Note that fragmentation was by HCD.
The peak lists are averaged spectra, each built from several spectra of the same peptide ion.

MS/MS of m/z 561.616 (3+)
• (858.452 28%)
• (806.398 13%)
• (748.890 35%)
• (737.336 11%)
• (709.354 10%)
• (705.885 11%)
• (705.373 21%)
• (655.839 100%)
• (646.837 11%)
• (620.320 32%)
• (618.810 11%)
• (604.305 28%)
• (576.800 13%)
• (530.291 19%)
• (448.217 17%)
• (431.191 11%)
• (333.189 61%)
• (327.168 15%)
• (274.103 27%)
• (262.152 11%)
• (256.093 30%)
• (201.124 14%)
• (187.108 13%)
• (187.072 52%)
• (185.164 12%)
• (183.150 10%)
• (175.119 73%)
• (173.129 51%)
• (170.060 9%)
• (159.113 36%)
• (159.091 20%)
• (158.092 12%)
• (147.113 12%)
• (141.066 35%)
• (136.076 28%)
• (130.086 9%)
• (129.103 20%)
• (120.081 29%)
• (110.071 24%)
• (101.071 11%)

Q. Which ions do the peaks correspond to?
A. y13^2 655.839, y1 175.119, y3 333.189, b2 187.072, SV-CO internal 159.113, y15^2 748.890, y12^2 620.320, b3-H2O 256.093, b3 274.103, y14^2 705.373, y16^2 806.398, SV internal 187.108, y11^2 576.800, y1-NH3 158.092, immonium Q 101.071, y2 262.152, y14^2 isotope 705.885, y13-H2O^2 646.837

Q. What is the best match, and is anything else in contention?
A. ADSVASALITQGVDASR and a sodium ion in place of a proton (+21.982 Da), position not fixed by the fragments - firm

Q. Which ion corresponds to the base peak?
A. Assignment for m/z 655.839: y13^2, i.e. the last 13 residues (ASALITQGVDASR), charge 2+.

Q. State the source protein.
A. Probable lipoprotein YiaD (yiaD, P37665), residues 169 to 185.

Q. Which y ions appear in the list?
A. y1, y2, y3, y11, y12, y13, y14, y15 and y16.